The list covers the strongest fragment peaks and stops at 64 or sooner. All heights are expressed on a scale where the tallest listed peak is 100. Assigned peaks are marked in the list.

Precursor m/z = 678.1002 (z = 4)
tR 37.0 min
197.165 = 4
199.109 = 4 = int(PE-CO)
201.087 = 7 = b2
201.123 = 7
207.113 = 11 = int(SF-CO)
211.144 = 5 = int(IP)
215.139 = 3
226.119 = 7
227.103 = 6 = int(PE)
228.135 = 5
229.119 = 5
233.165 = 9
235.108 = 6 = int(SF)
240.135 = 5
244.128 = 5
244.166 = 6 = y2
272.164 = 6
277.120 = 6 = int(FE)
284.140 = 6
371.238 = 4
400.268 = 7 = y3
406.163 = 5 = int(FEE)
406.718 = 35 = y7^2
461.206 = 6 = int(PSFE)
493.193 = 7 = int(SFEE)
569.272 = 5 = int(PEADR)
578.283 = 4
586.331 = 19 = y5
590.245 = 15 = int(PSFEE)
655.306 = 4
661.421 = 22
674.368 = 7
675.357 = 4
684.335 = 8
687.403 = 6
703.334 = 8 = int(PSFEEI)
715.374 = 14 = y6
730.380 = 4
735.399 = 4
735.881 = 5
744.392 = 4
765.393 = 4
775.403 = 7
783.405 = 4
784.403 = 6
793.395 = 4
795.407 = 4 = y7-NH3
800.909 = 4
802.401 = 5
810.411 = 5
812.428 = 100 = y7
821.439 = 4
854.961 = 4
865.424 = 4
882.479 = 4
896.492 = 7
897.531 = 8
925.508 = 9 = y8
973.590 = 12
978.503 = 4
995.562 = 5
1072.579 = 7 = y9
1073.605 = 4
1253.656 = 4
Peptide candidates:
#1 EAPSFEEIVKSYEKFIPEADRPK: high
Modified residues: none
Chemical formula: C124H189N29O39
Precursor mass error: +0.7 ppm
Matched intensity: 55%
Cleavages seen: 8 of 22
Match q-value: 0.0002
Measured neutral mass: 2708.372 Da
Residues whose order the peaks leave open: E1-A2, P3-K14, A19-D20, P22-K23

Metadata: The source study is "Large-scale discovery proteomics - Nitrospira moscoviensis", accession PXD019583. Sample species: Nitrospira moscoviensis. Recorded for this sample: strain: M-1; genome: NZ_CP011801.1; material: cells; medium: NOB mineral salts medium with nitrite; setting: membrane bioreactor, steady state; extract: membrane protein fraction (DDM solubilised). The proteins had been digested by trypsin. Instrument = Q Exactive.